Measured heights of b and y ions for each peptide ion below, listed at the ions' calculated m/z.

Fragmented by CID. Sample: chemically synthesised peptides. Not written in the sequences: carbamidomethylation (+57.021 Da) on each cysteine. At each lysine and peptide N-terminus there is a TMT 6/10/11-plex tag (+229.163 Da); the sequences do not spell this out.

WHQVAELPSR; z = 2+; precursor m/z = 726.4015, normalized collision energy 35
472.29,1000 <y4>
980.52,970 <b6>
1036.55,770 <y9>
681.37,400 <b3>
899.49,350 <y8>
1093.60,340 <b7>
780.44,330 <b4>
771.44,320 <y7>
416.25,310 <b1>
672.37,310 <y6>
553.31,260 <b2>
851.47,170 <b5>
490.76,130 <b6^2+>
359.20,110 <y3>
601.33,110 <y5>
518.78,90 <y9^2+>
547.30,80 <b7^2+>
1277.68,80 <b9>
426.24,60 <b5^2+>
595.83,20 <b8^2+>
639.35,20 <b9^2+>

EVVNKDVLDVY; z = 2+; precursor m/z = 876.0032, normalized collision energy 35
735.93,1000 <b9^2+>
785.47,340 <b10^2+>
572.34,200 <b6^2+>
678.42,110 <b8^2+>
621.88,100 <b7^2+>
359.21,20 <b1>
458.28,20 <b2>
514.83,20 <b5^2+>
557.35,20 <b3>
1194.66,20 <y8>
1293.73,20 <y9>
671.39,10 <b4>
1080.61,10 <y7>
1143.68,10 <b6>
1392.79,10 <y10>

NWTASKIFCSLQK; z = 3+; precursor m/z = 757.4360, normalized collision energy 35
704.45,1000 <y4>
573.84,812 <b6^2+>
630.38,788 <b7^2+>
703.91,670 <b8^2+>
871.01,612 <y11^2+>
964.05,482 <y12^2+>
741.45,471 <y8^2+>
376.28,459 <y1>
948.02,459 <b12^2+>
1011.55,412 <y6>
783.93,400 <b9^2+>
883.99,388 <b11^2+>
864.48,294 <y5>
827.44,282 <b10^2+>
344.21,259 <b1>
504.33,259 <y2>
784.97,259 <y9^2+>
617.42,247 <y3>
820.48,224 <y10^2+>
702.38,212 <b4>
631.34,200 <b3>
1124.63,188 <y7>
530.29,129 <b2>
789.41,82 <b5>
1259.75,59 <b7>
506.28,47 <y6^2+>
1406.82,35 <b8>